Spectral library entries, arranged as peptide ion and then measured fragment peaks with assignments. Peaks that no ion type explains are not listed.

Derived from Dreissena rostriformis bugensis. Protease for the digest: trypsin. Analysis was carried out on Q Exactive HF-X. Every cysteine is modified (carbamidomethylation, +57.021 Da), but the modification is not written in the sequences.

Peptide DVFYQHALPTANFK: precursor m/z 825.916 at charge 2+
101.0716 (20.5) [imm(Q)]
110.0716 (39.1) [imm(H)]
120.0809 (100.0) [imm(F)]
129.1022 (69.6) [y1-H2O]
130.0866 (24.0) [y1-NH3]
136.0757 (63.7) [imm(Y)]
147.1128 (44.8) [y1]
181.0968 (8.4) [internal-PT-H2O]
186.0881 (9.1) [internal-AN]
187.1079 (38.7) [a2]
199.1079 (10.1) [internal-PT]
215.1023 (43.3) [b2]
247.1437 (8.9) [internal-VF]
270.1447 (10.5) [internal-PTA]
294.1815 (32.7) [y2]
362.1700 (55.2) [b3]
384.1912 (10.4) [internal-PTAN]
391.2008 (8.6) [y3-NH3]
408.2274 (18.5) [y3]
462.2391 (11.1) [y4-NH3]
479.2600 (12.4) [y4]
499.7738 (15.4) [y9++]
525.2382 (11.4) [b4]
531.2556 (13.5) [internal-PTANF]
659.3449 (16.1) [y6-H2O]
660.3365 (17.9) [y6-NH3]
677.3624 (94.7) [y6]
718.8560 (9.0) [y12++]
719.3642 (12.9) [y12++ isotope]
790.4583 (15.2) [y7]
861.3896 (31.1) [b7]
861.4948 (23.9) [y8]
974.4752 (48.4) [b8]
998.5347 (40.9) [y9]
Confidence: confident

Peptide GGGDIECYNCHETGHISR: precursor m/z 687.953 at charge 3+
102.0552 (14.2) [imm(E)]
110.0714 (18.7) [imm(H)]
115.0503 (37.3) [b2]
133.0429 (10.7) [imm(C(cam))]
136.0755 (18.7) [imm(Y)]
172.0715 (35.1) [b3]
175.1190 (32.6) [y1]
183.1133 (8.7) [internal-IS-H2O]
201.1232 (36.1) [internal-IS]
215.1384 (8.8) [internal-IE-CO]
229.1178 (11.0) [internal-DI]
230.0768 (25.0) [internal-GGD]
243.1342 (11.0) [internal-IE]
262.1508 (36.4) [y2]
278.1124 (5.8) [internal-YN]
287.0986 (100.0) [b4]
290.0815 (11.0) [internal-EC]
296.1054 (9.1) [internal-CY-CO]
324.1014 (5.9) [internal-CY]
358.1598 (8.0) [internal-DIE]
372.1856 (35.4) [a5]
375.2357 (17.9) [y3]
400.1820 (13.6) [b5]
438.1457 (10.0) [internal-CYN]
468.7359 (15.6) [y8++]
512.2939 (16.6) [y4]
548.7514 (15.2) [y9++]
569.3133 (27.0) [y5]
597.2606 (13.9) [y10-NH3++]
605.7702 (27.6) [y10++]
670.3649 (59.8) [y6]
758.3121 (9.3) [y12-H2O++]
758.8071 (17.8) [y12-NH3++]
767.3171 (65.3) [y12++]
781.4006 (5.9) [y7-H2O]
799.4029 (49.0) [y7]
822.8375 (38.3) [y13-H2O++]
823.3309 (46.2) [y13-NH3++]
831.8411 (60.3) [y13++]
888.3796 (18.0) [y14++]
936.4638 (38.7) [y8]
1096.4979 (24.7) [y9]
1210.5361 (19.3) [y10]
Confidence: confident